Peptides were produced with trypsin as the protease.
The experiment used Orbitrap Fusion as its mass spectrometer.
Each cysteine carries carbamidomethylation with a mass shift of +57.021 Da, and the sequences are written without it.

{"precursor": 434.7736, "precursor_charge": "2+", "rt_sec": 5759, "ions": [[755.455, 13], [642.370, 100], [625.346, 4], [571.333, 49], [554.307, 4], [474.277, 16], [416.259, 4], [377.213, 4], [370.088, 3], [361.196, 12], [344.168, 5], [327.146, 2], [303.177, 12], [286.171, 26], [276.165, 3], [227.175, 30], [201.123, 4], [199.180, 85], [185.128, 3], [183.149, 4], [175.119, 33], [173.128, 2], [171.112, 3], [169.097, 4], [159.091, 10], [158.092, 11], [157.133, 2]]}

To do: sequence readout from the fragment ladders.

Since the precursor at m/z 434.7736 has charge 2+, its neutral mass is 867.533 Da.

Series: y; read from: C-terminus; start: water plus a proton (19.018):
y1 175.119: +156.101 = R
y2 361.196: +186.077 = W
y3 474.277: +113.081 = L/I
y4 571.333: +97.056 = P
y5 642.370: +71.037 = A
y6 755.455: +113.085 = L/I
What remains between the final y ion and the whole peptide (MH+)? 113.08 = L/I

Calculated mass 867.533 Da; matched peptide LIAPLWR. The ladders do not distinguish L from I.

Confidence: 99%
Assignments: 642.370 = y5, 199.180 = a2, 571.333 = y4, 175.119 = y1, 227.175 = b2, 286.171 = y4(2+), 474.277 = y3, 755.455 = y6, 361.196 = y2, 158.092 = y1-NH3, 159.091 = immonium W, 344.168 = y2-NH3, 169.097 = int(AP), 625.346 = y5-NH3, 554.307 = y4-NH3, 185.128 = int(IA), 157.133 = int(IA-CO)